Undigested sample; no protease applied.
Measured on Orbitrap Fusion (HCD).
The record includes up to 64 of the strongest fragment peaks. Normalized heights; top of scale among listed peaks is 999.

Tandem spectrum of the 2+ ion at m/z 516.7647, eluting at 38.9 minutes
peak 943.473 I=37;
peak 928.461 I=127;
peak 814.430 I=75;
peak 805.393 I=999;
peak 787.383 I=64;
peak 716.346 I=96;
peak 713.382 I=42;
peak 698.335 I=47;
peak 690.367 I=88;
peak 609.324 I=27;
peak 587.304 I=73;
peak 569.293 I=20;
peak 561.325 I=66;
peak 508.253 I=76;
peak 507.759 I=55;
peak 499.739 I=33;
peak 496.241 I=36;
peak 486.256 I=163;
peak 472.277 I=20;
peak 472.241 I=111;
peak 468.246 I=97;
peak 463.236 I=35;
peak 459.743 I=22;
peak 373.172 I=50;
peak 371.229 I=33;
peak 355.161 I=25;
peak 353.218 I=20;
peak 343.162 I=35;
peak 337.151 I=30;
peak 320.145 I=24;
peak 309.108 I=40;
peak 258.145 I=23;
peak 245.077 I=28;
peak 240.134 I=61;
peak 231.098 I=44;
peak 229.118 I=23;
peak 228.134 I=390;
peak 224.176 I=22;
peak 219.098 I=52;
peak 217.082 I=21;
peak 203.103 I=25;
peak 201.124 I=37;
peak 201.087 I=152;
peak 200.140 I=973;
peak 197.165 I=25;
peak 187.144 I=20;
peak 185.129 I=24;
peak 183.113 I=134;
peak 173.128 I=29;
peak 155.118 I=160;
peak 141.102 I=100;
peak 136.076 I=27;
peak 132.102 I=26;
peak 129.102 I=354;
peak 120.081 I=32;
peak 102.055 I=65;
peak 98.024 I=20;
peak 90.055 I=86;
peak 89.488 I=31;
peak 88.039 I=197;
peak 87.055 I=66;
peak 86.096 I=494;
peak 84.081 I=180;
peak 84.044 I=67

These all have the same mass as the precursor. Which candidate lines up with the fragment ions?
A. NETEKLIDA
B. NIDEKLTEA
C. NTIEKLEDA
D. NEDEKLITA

Pick B, NIDEKLTEA. Matches among the b and y ions: 4 for A, 13 for B, 4 for C and 4 for D.

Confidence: very strong
Interpreted peaks:
- y1, 90.055
- y2, 219.098
- y3, 320.145
- y5, 561.325
- y6, 690.367
- y7, 805.393
- y8^2, 459.743
- b2, 228.134
- b3, 343.162
- b6, 713.382
- b7, 814.430
- b8, 943.473
- b8^2, 472.241
- y2-H2O, 201.087
- y7-H2O, 787.383
- b8-H2O^2, 463.236
- a1, 87.055
- a2, 200.140
- prec-H2O^2, 507.759
- prec-NH3^2, 508.253
- int(ID-CO), 201.124
- int(TE-CO), 203.103
- int(DE-CO), 217.082
- int(ID), 229.118
- int(TE), 231.098
- int(EK-H2O), 240.134
- int(DE), 245.077
- int(EK), 258.145
- int(EKL-H2O), 353.218
- int(DEK-H2O), 355.161
- int(EKL), 371.229
- int(DEK), 373.172
- int(EKLT), 472.277
- int(IDEK), 486.256
- Imm-E-H2O, 84.044
- Imm-K-NH3, 84.081
- Imm-L/I, 86.096
- Imm-D, 88.039
- Imm-E, 102.055